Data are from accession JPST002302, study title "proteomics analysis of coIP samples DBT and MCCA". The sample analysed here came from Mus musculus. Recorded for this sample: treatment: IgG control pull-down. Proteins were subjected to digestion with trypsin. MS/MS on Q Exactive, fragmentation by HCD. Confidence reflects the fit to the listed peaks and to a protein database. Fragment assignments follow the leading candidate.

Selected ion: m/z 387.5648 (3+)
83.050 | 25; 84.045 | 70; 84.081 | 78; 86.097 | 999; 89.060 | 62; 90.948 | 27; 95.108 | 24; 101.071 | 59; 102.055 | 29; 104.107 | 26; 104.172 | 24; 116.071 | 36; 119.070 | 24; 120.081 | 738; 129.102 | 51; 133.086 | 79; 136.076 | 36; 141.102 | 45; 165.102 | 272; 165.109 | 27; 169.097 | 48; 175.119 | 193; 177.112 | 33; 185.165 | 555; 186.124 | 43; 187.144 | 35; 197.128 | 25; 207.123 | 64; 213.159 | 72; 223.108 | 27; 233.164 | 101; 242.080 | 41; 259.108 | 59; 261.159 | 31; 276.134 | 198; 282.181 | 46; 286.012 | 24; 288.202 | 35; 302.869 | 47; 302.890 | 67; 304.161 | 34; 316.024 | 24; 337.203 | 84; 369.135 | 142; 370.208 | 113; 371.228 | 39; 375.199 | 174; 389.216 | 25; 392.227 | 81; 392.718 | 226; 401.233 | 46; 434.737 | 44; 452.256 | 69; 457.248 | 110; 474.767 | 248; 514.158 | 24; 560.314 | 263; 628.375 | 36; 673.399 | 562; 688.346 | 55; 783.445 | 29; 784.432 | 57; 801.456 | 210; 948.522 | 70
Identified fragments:
mz,ion
84.045,immonium E-H2O
86.097,immonium L/I
101.071,immonium Q
102.055,immonium E
120.081,immonium F
175.119,y1+
185.165,a2+
213.159,b2+
233.164,internal-IF-CO
261.159,internal-IF
276.134,internal-FQ
304.161,y2+
337.203,y5++
375.199,y3+
389.216,internal-IFQ
392.227,y6-H2O++
392.718,y6-NH3++
401.233,y6++
474.767,y7++
560.314,y4+
673.399,y5+
783.445,y6-H2O+
784.432,y6-NH3+
801.456,y6+
948.522,y7+
Proposed peptide: VIFQLK(cam)AER
Assignment confidence: 0.90
Close rivals: none in contention
Chemical formula: C53H89N15O14
Error: +1.1 ppm
Explained intensity: 71%
Bond coverage: 7 of 8
Neutral mass: 1159.673 Da
Order taken from the database: V1-I2